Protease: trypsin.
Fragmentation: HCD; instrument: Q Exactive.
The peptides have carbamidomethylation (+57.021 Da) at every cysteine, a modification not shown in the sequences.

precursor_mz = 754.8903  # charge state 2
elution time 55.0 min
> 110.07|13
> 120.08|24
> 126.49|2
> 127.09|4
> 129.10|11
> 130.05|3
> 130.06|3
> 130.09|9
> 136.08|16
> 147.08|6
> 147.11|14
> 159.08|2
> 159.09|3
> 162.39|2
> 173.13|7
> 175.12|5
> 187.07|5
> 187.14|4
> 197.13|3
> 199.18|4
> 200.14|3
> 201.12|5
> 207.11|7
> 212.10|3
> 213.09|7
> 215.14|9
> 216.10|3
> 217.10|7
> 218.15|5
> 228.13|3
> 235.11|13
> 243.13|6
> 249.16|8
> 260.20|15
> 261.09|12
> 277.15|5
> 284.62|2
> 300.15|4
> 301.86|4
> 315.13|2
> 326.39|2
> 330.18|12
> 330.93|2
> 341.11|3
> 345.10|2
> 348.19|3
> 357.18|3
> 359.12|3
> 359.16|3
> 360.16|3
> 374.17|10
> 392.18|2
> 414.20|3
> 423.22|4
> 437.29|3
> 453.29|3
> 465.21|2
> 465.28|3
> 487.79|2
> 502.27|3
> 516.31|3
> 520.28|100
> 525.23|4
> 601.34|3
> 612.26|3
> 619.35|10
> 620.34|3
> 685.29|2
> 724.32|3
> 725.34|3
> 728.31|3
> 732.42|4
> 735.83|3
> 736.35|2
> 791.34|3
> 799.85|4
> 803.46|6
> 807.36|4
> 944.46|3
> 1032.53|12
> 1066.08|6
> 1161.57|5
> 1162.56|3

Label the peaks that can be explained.
ion	m/z
y1	147.11
y2	260.20
y3	423.22
y4	520.28
y5	619.35
y6	732.42
y7	803.46
y10	1032.53
y11	1161.57
b2	235.11
b3	348.19
y1-18	129.10
y1-17	130.09
y4-18	502.27
b2-18	217.10
b3-18	330.18
a2	207.11
internal-EG-28	159.08
internal-SL-28	173.13
internal-EG	187.07
internal-VP	197.13
internal-SL	201.12
internal-LE-28	215.14
internal-LE	243.13
internal-PM(diox)	261.09
internal-LEG	300.15
internal-LEGG	357.18
internal-EGGD	359.12
internal-VPM(diox)	360.16
internal-PM(diox)L	374.17
imm F	120.08

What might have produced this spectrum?
FSLEGGDALVPM(diox)LK
Conf.: probable, 90%

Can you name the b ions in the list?
b2 and b3.

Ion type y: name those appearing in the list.
y1, y2, y3, y4, y5, y6, y7, y10 and y11.